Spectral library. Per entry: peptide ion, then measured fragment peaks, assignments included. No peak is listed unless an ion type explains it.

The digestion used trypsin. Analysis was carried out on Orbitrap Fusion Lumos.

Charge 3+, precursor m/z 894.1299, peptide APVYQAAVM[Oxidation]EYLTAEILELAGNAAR
169.133[18] int. PV-CO
175.119[62] y(1)
197.127[37] int. PV
199.181[31] int. IL-CO
215.139[28] int. LT
227.174[28] int. IL
243.135[28] int. EI
488.258[76] y(5)
559.294[100] b(5)
630.318[24] b(6)
672.376[42] y(7)
800.435[33] b(8)
801.424[75] y(8)
914.508[63] y(9)
1027.583[32] y(10)
1076.517[61] b(10)
1227.691[24] y(12)
1239.583[25] b(11)
1352.640[24] b(12)
Probability: 0.98